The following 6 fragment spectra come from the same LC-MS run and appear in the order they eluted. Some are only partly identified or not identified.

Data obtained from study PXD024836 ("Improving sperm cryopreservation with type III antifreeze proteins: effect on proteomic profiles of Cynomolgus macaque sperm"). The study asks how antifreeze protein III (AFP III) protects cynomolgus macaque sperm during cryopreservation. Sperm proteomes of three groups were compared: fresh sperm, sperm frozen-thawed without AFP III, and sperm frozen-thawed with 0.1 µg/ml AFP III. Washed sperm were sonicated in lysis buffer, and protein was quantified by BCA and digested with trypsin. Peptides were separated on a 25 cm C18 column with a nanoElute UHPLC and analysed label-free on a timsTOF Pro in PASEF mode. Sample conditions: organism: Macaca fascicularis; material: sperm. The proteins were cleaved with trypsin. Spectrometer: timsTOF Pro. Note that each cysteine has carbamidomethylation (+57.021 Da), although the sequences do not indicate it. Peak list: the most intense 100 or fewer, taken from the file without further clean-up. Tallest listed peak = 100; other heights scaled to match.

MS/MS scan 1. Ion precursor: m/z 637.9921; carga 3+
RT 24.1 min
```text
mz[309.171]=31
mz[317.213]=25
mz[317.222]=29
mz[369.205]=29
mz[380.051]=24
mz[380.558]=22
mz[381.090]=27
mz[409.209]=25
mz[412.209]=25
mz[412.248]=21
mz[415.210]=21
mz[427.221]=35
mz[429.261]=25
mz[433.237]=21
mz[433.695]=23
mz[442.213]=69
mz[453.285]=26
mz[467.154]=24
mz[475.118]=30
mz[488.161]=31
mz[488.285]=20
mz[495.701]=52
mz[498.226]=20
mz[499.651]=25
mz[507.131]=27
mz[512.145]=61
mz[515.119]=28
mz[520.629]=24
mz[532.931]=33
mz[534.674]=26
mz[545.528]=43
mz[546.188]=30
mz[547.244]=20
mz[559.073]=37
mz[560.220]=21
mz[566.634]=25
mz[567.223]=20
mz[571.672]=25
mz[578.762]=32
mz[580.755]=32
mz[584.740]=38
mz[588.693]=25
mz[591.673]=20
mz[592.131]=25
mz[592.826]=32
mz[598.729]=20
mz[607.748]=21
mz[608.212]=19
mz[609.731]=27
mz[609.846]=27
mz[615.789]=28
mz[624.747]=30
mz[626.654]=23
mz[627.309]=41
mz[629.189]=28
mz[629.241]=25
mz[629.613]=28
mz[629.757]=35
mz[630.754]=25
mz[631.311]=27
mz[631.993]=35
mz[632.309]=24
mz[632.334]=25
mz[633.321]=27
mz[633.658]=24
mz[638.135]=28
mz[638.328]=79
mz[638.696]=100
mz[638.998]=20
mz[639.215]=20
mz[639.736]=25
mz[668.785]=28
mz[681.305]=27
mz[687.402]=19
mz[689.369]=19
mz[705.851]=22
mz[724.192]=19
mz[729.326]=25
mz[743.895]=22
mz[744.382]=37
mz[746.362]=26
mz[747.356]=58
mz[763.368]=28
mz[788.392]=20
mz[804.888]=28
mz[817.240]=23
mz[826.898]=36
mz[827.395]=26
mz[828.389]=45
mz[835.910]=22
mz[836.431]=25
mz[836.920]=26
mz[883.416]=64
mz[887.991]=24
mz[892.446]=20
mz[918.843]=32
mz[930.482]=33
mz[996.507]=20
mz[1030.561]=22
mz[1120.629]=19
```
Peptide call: no reliable match
Observed mass: 1910.954 Da

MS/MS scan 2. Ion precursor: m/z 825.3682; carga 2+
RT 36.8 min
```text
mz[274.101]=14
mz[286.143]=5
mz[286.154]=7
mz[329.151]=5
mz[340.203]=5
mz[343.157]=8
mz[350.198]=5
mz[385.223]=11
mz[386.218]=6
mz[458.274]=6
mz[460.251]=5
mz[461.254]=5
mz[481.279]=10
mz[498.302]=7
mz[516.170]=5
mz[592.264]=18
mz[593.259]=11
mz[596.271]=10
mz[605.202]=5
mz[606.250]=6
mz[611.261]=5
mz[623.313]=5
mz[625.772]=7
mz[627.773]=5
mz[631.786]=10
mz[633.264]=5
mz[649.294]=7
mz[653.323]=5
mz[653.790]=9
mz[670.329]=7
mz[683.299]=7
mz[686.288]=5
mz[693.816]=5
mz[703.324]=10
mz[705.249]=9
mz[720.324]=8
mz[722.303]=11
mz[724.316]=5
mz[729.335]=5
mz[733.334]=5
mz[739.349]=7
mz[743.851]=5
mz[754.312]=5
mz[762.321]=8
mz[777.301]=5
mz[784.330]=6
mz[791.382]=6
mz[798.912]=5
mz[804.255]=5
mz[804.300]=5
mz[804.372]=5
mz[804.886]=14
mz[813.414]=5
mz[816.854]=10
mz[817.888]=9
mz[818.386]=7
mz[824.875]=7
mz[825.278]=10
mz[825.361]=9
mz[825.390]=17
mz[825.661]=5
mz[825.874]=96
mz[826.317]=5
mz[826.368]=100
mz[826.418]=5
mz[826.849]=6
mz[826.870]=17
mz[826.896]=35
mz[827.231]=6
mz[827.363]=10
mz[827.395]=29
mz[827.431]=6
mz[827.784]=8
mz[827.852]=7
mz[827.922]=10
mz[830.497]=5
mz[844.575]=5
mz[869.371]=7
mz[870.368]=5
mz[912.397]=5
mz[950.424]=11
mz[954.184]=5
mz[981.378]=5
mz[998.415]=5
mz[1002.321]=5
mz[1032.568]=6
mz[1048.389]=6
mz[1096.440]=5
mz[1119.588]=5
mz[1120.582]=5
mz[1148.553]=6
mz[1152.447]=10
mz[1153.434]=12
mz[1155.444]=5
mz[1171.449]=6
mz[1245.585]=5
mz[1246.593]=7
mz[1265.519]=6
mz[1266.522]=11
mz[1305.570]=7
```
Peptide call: WVVIGD(-h2o)ENYGEGSSR (prob. 0.35)
Observed mass: 1648.722 Da
Ion assignments: 286.154 (b2) | 385.223 (b3) | 498.302 (b4) | 592.264 (y6) | 633.264 (y12++) | 816.854 (precursor-NH3++) | 869.371 (y8) | 870.368 (y8 13C) | 981.378 (y9-NH3) | 998.415 (y9) | 1152.447 (y11) | 1265.519 (y12)

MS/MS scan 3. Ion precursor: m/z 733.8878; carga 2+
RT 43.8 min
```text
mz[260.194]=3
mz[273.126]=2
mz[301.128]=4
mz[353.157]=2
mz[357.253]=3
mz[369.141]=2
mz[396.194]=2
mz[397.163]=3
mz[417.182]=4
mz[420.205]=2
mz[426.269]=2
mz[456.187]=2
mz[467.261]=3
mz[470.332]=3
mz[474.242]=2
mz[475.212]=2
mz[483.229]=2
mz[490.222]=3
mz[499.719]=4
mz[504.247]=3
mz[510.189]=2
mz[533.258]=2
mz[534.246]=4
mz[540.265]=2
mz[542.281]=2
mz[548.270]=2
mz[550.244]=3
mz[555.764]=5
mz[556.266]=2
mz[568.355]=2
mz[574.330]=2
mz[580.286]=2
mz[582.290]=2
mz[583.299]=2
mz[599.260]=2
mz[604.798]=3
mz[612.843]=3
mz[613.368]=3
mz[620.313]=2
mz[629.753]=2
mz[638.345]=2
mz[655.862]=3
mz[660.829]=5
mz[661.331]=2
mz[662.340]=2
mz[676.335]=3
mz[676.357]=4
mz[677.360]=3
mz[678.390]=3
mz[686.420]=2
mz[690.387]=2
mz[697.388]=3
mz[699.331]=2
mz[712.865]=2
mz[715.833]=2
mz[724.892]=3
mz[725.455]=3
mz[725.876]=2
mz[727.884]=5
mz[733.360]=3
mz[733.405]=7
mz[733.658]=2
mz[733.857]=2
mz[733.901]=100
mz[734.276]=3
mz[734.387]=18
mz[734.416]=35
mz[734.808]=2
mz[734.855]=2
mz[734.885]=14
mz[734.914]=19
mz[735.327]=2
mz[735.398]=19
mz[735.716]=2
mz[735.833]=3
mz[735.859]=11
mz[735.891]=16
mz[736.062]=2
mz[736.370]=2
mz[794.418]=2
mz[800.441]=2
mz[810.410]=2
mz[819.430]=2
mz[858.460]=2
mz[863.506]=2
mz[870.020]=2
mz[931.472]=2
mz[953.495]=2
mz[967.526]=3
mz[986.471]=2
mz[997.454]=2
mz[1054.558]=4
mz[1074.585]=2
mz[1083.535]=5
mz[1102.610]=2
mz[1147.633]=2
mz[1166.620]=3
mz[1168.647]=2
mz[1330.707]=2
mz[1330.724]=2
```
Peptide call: HYISPFHDIPLK (prob. 0.99)
Mods: none
Observed mass: 1465.761 Da
Residues whose order the peaks leave open: H1-Y2, I3-D8
Ion assignments: 260.194 (y2) | 301.128 (b2) | 357.253 (y3) | 396.194 (b3-H2O) | 470.332 (y4) | 483.229 (b4-H2O) | 490.222 (b8-H2O++) | 555.764 (b9++) | 556.266 (b9++ 13C) | 580.286 (b5-H2O) | 660.829 (b11++) | 661.331 (b11++ 13C) | 724.892 (precursor-H2O++) | 997.454 (b8)

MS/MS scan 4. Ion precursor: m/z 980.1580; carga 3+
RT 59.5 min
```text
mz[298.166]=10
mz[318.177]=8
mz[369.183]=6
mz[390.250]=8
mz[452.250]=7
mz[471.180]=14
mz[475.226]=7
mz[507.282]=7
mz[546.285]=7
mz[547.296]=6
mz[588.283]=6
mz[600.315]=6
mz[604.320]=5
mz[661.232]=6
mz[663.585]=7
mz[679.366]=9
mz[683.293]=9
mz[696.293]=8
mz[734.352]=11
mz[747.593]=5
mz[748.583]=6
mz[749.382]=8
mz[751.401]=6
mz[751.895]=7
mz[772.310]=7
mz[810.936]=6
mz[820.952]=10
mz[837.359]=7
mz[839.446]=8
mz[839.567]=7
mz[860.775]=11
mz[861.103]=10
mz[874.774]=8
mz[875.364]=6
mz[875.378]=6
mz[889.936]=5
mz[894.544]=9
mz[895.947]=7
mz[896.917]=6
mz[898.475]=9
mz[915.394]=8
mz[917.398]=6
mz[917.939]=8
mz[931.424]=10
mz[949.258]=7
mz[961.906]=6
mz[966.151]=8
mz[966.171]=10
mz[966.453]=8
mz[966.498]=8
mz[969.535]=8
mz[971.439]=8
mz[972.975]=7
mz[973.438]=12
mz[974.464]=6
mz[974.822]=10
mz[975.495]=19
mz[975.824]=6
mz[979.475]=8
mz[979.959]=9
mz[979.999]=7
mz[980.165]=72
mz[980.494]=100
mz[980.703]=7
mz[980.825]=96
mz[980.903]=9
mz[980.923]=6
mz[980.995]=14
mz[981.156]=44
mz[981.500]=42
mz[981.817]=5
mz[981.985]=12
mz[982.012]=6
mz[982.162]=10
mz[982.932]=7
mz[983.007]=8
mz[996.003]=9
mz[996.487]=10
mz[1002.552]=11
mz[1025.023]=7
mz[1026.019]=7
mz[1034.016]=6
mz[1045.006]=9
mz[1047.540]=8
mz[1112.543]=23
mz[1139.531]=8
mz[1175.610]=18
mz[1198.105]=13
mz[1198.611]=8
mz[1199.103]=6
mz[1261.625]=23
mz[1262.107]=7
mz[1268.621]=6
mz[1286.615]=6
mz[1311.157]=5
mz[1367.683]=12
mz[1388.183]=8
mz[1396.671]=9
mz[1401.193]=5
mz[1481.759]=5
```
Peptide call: FGIVEGLMTTVHSYTATQK(carb)TVDGPSKK (prob. 0.20); FGIVEGLMTTVHSYTATQKTVDGPSKK(carb) (prob. 0.15)
The fragments leave the site open.
Observed mass: 2937.452 Da
Ion assignments for the leading candidate: 318.177 (b3) | 546.285 (b5) | 895.947 (y16++) | 980.165 (precursor+++) | 980.494 (precursor+++ 13C) | 980.825 (precursor+++ 13C2) | 996.003 (y18++) | 1002.552 (y9) | 1261.625 (y23++) | 1311.157 (y24++) | 1367.683 (y25++) | 1388.183 (b26-NH3++) | 1396.671 (b26++)

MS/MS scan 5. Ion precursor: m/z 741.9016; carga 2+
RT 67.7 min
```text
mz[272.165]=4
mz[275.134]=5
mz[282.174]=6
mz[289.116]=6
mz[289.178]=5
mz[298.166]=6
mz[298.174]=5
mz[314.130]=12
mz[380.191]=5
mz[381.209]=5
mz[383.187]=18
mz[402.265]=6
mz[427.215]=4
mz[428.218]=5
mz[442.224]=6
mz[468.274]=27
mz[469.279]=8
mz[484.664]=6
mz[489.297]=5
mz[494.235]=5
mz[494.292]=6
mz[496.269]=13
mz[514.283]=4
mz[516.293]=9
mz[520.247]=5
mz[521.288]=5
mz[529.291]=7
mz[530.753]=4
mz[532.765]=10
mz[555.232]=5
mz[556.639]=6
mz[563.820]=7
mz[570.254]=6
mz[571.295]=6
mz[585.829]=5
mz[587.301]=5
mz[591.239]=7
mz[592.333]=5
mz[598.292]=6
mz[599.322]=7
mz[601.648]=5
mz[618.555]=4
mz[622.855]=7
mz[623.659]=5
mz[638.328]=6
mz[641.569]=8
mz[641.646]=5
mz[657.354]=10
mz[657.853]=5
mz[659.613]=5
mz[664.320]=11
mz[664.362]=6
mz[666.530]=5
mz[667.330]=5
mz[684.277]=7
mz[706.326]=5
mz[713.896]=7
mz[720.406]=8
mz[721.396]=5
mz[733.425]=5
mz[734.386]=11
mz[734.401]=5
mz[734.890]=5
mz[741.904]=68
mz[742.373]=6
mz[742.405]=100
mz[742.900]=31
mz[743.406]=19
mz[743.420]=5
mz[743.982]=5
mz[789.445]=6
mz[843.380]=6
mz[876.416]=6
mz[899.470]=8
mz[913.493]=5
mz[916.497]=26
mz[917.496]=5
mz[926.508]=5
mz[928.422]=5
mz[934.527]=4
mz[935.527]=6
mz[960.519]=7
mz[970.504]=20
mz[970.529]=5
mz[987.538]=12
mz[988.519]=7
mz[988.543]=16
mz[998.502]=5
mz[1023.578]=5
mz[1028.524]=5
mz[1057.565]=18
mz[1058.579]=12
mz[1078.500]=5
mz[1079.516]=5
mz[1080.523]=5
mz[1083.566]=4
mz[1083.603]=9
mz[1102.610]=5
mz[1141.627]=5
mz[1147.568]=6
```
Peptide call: GLET(-h2o)IANDVVSLAAK (prob. 0.30); GLE(-h2o)TIANDVVSLAAK (prob. 0.10)
The fragments leave the site open.
Observed mass: 1481.789 Da
Ion assignments for the leading candidate: 383.187 (b4) | 402.265 (y4) | 468.274 (a5) | 469.279 (a5 13C) | 489.297 (y5) | 496.269 (b5) | 592.333 (y12++) | 664.320 (b7-NH3) | 741.904 (precursor++) | 742.405 (precursor++ 13C) | 742.900 (precursor++ 13C2) | 743.406 (precursor++ 13C3) | 899.470 (y9-NH3) | 916.497 (y9) | 917.496 (y9 13C) | 970.504 (y10-NH3) | 987.538 (y10)

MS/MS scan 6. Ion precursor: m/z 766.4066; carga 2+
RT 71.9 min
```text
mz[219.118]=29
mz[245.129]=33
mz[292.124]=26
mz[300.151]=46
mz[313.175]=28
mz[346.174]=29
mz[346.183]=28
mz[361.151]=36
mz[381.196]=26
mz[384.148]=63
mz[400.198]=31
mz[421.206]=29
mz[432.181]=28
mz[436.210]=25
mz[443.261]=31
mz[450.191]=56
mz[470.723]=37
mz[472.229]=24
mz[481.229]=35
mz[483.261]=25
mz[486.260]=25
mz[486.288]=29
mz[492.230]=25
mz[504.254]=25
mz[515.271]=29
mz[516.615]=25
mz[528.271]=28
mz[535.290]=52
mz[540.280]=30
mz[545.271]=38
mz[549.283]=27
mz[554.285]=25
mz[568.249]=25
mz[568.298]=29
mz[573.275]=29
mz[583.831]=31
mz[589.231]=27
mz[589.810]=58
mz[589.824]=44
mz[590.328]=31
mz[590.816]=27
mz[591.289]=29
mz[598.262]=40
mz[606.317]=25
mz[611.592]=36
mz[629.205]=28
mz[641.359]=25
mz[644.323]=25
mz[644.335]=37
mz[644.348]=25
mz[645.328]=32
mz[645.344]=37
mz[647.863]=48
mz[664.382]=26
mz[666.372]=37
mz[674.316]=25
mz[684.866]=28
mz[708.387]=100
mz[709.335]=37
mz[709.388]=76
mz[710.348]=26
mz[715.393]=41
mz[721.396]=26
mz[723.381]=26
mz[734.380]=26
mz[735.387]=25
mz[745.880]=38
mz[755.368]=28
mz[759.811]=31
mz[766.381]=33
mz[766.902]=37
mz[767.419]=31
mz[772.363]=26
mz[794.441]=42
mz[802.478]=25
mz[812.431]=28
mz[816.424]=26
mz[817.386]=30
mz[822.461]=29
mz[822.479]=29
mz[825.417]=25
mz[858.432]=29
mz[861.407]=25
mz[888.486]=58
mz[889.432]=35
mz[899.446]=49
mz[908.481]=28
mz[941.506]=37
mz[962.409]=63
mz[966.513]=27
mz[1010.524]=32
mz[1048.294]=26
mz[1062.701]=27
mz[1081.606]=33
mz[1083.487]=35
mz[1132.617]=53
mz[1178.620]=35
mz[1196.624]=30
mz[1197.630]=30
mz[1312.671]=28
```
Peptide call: MIVTGAAPASPTVLGF (prob. 0.75)
Observed mass: 1530.799 Da
Ion assignments: 245.129 (b2) | 644.348 (b7) | 723.381 (b8-H2O) | 812.431 (b9) | 888.486 (y9) | 899.446 (b10) | 941.506 (y10-H2O) | 1178.620 (b13-H2O) | 1196.624 (b13) | 1197.630 (b13 13C)